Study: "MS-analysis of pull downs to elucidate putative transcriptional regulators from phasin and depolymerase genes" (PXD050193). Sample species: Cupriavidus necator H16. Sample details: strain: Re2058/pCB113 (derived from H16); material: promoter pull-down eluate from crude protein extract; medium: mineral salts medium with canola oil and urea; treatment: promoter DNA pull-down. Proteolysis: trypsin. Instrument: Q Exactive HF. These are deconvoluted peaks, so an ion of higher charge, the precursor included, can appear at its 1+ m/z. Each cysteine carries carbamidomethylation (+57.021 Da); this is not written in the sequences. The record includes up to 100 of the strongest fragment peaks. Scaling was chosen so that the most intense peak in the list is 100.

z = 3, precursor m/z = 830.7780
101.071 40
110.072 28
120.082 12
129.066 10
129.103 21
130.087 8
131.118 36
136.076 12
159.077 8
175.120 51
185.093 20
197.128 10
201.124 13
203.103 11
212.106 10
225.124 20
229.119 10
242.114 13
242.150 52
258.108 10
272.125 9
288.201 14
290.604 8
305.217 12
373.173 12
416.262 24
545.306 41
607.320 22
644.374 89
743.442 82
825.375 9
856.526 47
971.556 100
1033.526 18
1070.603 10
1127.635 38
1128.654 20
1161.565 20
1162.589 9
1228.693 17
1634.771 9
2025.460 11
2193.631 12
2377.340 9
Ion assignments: 175.120: y1 +R; 288.201: y2 +L; 416.262: y3 +Q; 545.306: y4 +E; 644.374: y5 +V; 743.442: y6 +V; 856.526: y7 +L; 971.556: y8 +D; 1127.635: y10 +GV; 1228.693: y11 +T; 242.150: b2 +LQ; 607.320: b5 +VEH; 1033.526: b9; 225.124: b2-NH3; 159.077: internal TG; 185.093: internal TT-H2O; 197.128: internal PV; 201.124: internal VT; 203.103: internal TT; 229.119: internal VE; 258.108: internal EQ; 272.125: internal GVD; 373.173: internal TGVD; 101.071: imm(Q); 110.072: imm(H)
ID: LQVEHPVTEQTTGVDLVVEQLR
Probability: 99%
Alternative assignments: none close
PTMs: none
Calculated monoisotopic mass: 2489.3126 Da
Mass error: -0.2 ppm
Cleavages seen: 13 of 21
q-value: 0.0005
Source protein: ATP-grasp domain-containing protein (H16_B1757, Q0K0D5)
Location: 292-313
Taxon: Cupriavidus necator
Measured neutral mass: 2489.312 Da
Residues the ladder does not order: L1-Q2, V3-H5, P6-E9, Q10-T11, G13-V14